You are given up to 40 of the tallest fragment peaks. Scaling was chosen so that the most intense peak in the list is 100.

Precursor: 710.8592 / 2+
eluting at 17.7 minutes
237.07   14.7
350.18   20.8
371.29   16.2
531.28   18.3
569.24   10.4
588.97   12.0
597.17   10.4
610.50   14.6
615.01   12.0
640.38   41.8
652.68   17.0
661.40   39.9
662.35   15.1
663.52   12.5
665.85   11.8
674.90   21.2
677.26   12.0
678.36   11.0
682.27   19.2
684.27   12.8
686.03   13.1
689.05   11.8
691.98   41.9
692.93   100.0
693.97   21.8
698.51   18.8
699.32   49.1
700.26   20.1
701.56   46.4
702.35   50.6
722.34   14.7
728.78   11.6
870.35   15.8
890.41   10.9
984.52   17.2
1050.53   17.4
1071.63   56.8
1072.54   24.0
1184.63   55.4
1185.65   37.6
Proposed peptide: VHISNGNPAC[Carbamidomethyl]PVR [confident]
PTMs: carbamidomethylation on C10
Theoretical neutral mass: 1419.7041 Da
Error: -0.2 ppm
Matched intensity: 51%
Bond coverage: 8 of 12
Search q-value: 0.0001
Species: Chlamydomonas reinhardtii
Ions assigned:
mz,ion
371.29,y3
531.28,y4
699.32,y6
870.35,y8
984.52,y9
1071.63,y10
1184.63,y11
661.40,y12^2
237.07,b2
722.34,b7
890.41,b9
1050.53,b10
682.27,y6-17
350.18,b3 or y6^2
702.35,p-18^2
700.26,y6 M+1
1072.54,y10 M+1
1185.65,y11 M+1

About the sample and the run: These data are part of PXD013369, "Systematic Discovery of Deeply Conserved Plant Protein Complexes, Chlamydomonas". Species sampled: Chlamydomonas reinhardtii. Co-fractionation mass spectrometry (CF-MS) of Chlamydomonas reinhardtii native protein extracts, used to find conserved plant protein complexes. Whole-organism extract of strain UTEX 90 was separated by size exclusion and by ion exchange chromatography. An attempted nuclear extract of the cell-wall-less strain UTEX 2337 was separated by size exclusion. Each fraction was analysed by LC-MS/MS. Sample conditions: run type: fraction series; material: whole cells; fraction: 50. Protease: trypsin. The technique used to fragment the peptides was CID. Fragment masses are of low resolution, good to about 0.5 m/z.